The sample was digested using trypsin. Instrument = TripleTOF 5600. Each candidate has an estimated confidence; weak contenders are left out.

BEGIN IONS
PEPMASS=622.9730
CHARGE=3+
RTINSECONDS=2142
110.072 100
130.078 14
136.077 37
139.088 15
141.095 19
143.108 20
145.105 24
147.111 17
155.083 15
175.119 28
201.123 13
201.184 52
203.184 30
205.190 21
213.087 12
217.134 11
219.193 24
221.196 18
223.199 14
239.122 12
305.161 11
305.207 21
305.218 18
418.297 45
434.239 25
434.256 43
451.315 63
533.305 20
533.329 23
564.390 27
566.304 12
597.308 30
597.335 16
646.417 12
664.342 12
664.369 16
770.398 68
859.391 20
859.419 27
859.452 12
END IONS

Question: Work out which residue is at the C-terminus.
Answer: The residue is arginine (R).

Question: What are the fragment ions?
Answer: imm H at 110.072; imm Y at 136.077; y1+ at 175.119; y2-NH3+ at 305.161; b1+ at 434.256; y4+ at 566.304; b2+ at 597.308; y6+ at 770.398; b4+ at 859.419

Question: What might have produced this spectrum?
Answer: [iTRAQ8plex]-EYFDTHFGPFFR
Conf.: 0.99
Competing matches: n/a

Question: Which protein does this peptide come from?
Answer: SSD domain-containing protein (NPC1, A0ABI7WIA5), residues 402 to 413 (not unique: other genes encoding it, 2).

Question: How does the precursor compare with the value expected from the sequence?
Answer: With a calculated m/z of 622.9754, the error comes to -3.9 ppm.

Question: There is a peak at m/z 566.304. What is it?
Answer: You are looking at y4+ at m/z 566.304, which corresponds to the last 4 residues (PFFR), charge 1+.